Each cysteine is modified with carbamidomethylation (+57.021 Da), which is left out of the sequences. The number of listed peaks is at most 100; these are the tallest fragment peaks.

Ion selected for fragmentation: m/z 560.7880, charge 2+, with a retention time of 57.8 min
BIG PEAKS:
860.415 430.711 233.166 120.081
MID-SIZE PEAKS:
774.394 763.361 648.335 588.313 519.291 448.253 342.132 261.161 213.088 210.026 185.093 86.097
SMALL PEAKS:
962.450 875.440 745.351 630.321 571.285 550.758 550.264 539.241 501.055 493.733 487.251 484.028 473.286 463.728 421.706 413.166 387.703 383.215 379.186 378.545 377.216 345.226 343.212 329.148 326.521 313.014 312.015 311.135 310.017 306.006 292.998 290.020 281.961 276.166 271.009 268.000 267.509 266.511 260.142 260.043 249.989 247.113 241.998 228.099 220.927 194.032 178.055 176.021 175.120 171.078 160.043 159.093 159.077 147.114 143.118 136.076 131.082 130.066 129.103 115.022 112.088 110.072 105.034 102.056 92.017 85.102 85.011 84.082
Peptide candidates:
* FLPDEAATTR, 99%
Mods: none; Mass error: +4.8 ppm; Explained intensity: 69%; Backbone bonds with an ion: 9 of 9; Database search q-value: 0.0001; Residues whose order the peaks leave open: none
Matched peaks: imm(L/I) at 86.097, imm(E) at 102.056, imm(R-NH3) at 112.088, imm(F) at 120.081, y1 at 175.120, internal PD-CO at 185.093, internal PD at 213.088, a2 at 233.166, b2 at 261.161, y2 at 276.166, internal PDE at 342.132, y3 at 377.216, internal PDEA at 413.166, y8-H2O²⁺ at 421.706, y8²⁺ at 430.711, y4 at 448.253, y9²⁺ at 487.251, y5 at 519.291, y6-H2O at 630.321, y6 at 648.335, y7-H2O at 745.351, y7 at 763.361, y8 at 860.415

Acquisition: Digestion enzyme: trypsin. The mass spectrometer used for acquisition was Q Exactive.